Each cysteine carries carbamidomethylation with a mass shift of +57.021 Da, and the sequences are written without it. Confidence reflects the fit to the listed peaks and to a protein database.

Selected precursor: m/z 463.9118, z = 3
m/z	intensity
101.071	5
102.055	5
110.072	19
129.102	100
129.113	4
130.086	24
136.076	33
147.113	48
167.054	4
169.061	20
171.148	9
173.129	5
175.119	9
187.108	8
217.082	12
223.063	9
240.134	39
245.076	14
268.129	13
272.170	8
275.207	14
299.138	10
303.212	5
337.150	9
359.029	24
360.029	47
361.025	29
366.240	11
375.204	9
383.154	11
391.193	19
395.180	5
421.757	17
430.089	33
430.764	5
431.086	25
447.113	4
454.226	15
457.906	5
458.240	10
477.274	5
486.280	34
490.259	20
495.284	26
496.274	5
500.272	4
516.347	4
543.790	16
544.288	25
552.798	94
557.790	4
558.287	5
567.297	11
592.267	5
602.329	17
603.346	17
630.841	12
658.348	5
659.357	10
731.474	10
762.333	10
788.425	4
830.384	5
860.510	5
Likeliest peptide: EGVDEESKQIKK
Assignment confidence: 0.99
Mods: none; Theoretical neutral mass: 1388.7147 Da; Precursor error: -0.8 ppm; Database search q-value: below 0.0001; From protein: Eukaryotic translation initiation factor 3 subunit C (A0A7M7QF20); Organism: Nasonia vitripennis; Measured neutral mass: 1388.714 Da
Peak annotations: Q immonium = 101.071, a1 = 102.055, y1-H2O = 129.102, y1-NH3 = 130.086, y1 = 147.113, b2-H2O = 169.061, internal ES = 217.082, internal DE = 245.076, b3-H2O = 268.129, y2 = 275.207, y6(2+) = 366.240, b4-H2O = 383.154, y7-H2O(2+) = 421.757, y7(2+) = 430.764, parent-H2O(3+) = 457.906, parent-NH3(3+) = 458.240, y8-H2O(2+) = 486.280, y8(2+) = 495.284, y4 = 516.347, y9-H2O(2+) = 543.790, y9-NH3(2+) = 544.288, y9(2+) = 552.798, y10(2+) = 602.329, y11(2+) = 630.841, y6 = 731.474, y7 = 860.510

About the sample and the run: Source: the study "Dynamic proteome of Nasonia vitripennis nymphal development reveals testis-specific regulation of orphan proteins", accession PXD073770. Taxon: Nasonia vitripennis. Cleavage enzyme: trypsin. Spectrometer: Q Exactive HF.